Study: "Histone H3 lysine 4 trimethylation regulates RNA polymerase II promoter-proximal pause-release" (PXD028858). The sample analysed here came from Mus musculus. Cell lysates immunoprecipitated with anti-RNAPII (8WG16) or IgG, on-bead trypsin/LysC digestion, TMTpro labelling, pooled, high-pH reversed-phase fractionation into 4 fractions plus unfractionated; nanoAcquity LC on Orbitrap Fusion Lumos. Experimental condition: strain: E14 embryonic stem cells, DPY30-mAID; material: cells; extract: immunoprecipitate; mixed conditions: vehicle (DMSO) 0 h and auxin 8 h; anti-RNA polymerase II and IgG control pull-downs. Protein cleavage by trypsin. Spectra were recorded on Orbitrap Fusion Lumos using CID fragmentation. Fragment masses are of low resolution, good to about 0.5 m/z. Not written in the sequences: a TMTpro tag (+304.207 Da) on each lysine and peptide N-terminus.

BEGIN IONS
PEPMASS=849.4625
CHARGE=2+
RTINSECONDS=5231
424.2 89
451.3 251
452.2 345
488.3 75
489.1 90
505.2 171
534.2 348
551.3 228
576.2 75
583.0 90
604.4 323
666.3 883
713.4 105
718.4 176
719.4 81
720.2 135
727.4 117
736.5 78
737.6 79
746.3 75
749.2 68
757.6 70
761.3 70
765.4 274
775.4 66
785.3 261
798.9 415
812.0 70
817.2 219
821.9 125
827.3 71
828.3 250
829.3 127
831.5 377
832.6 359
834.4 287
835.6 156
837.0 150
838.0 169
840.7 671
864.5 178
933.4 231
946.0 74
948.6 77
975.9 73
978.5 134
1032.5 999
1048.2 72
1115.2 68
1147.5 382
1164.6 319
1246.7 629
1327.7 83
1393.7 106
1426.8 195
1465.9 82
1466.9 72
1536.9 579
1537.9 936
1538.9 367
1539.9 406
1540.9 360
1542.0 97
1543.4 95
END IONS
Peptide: FVDVVNGEYVPR
Probability: 0.99
Also possible: n/a
Modifications: only the fixed ones
Calculated monoisotopic mass: 1696.9109 Da
Precursor mass error: -0.3 ppm
Matched intensity: 45%
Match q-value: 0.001
Taxon: Mus musculus
Observed mass: 1696.910 Da
Cleavage: one end was not made by the enzyme
Order not fixed by the main ion series: G7-E8, P11-R12
Assignments:
y4: 534.2
y6: 720.2
y7: 834.4
y8: 933.4
y9: 1032.5
y10: 1147.5
y11: 1246.7
b1: 452.2
b2: 551.3
b3: 666.3
b4: 765.4
b5: 864.5
b6: 978.5
b8: 1164.6
b9: 1327.7
b10: 1426.8
a1: 424.2
a4: 737.6
parent-H2O++: 840.7
y7 M+1: 835.6